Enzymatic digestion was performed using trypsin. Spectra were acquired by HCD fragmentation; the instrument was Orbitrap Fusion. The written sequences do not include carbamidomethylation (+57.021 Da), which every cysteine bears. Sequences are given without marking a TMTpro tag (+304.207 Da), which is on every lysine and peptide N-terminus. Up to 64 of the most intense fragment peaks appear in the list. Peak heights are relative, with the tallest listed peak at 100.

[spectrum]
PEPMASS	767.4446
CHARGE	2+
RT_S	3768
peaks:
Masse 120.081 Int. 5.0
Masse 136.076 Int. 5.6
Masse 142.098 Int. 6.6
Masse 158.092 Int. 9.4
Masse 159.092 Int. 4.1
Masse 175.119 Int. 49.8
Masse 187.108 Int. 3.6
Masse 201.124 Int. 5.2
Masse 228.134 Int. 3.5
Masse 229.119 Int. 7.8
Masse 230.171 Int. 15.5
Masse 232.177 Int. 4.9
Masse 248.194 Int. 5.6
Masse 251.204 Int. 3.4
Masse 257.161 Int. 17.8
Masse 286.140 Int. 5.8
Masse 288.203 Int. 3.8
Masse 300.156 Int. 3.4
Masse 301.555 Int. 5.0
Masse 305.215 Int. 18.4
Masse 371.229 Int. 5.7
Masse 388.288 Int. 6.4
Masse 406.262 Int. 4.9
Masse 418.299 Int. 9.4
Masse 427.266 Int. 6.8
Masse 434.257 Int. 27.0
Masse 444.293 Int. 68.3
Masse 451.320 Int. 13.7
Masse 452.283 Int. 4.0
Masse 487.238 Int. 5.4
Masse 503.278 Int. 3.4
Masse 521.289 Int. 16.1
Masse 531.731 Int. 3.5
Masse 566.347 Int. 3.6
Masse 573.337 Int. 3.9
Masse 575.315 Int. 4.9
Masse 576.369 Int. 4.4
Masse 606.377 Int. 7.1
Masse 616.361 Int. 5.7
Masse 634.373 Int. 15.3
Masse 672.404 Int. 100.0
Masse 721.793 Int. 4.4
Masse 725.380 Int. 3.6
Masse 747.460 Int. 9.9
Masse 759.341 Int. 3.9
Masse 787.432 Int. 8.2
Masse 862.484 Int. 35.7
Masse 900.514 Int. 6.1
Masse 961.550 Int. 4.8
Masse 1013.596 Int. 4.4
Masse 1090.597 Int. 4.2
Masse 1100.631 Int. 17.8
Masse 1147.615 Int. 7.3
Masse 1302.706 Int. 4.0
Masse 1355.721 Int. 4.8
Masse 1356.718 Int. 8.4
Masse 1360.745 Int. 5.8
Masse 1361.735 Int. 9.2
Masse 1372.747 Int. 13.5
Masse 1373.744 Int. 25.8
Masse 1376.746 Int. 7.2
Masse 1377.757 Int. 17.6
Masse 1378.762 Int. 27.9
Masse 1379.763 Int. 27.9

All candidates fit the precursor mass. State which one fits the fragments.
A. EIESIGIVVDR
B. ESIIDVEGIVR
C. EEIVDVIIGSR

B
Matched b and y ion counts: 3 for A, 16 for B and 3 for C.

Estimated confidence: very high
Fragment ions:
y1-NH3 158.09
y1 175.12
internal-SI 201.12
internal-ID 229.12
y2-NH3 257.16
internal-VEG 286.14
internal-EGI 300.16
tag ion 305.22
a1 406.26
y4-NH3 427.27
b1 434.26
y4 444.29
b2-H2O 503.28
b2 521.29
y5 573.34
a3 606.38
b3-H2O 616.36
b3 634.37
y6 672.40
b4 747.46
y7 787.43
b5 862.48
y8 900.51
b6 961.55
y9 1013.60
b7 1090.60
y10 1100.63
b8 1147.62